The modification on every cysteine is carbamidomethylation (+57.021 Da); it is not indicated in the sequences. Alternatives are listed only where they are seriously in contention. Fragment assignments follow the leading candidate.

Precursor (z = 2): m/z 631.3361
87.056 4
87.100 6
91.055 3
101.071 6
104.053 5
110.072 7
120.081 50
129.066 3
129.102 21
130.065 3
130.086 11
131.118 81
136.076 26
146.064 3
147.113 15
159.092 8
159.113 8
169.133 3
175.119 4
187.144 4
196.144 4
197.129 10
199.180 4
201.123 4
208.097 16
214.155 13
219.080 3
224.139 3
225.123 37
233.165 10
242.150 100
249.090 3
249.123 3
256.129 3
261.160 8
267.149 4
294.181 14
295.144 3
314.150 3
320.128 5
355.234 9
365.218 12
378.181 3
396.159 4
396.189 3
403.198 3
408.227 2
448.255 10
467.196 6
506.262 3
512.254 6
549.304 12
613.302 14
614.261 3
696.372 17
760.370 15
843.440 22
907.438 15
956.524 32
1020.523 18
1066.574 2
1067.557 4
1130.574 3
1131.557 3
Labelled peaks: immonium Q 101.071, immonium M 104.053, immonium F 120.081, y1-H2O 129.102, y1-NH3 130.086, y1 147.113, a2 214.155, M[+15.9949]A internal 219.080, b2-H2O 224.139, b2-NH3 225.123, LF-CO internal 233.165, b2 242.150, TM[+15.9949] internal 249.090, FT internal 249.123, LF internal 261.160, FF-CO internal 267.149, y2 294.181, FF internal 295.144, TM[+15.9949]A internal 320.128, b3 355.234, y3 365.218, FFT-H2O internal 378.181, FTM[+15.9949] internal 396.159, FFT internal 396.189, LFF internal 408.227, y4-CH4SO 448.255, FTM[+15.9949]A internal 467.196, y4 512.254, y5-CH4SO 549.304, y5 613.302, y6-CH4SO 696.372, y6 760.370, y7-CH4SO 843.440, y7 907.438, y8-CH4SO 956.524, y8 1020.523, y9-H2O 1130.574, y9-NH3 1131.557
Matches:
1) LQLFFTM[+15.9949]AFK - 0.99
Calculated monoisotopic mass: 1260.6577 Da
Precursor mass error: -0.0 ppm
Cleavages seen: 8 of 9
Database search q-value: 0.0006
Taxon: Plasmodium falciparum
Residues whose order the peaks leave open: L1-Q2

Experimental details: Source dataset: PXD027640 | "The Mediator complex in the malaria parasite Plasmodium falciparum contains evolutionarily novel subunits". Sample species: Plasmodium falciparum 3D7. The sample: strain: 3D7; genotype: PfMed31 HA-tagged; treatment: bait: PfMed31-HA. The enzyme used for digestion was trypsin. For these measurements the instrument was Q Exactive.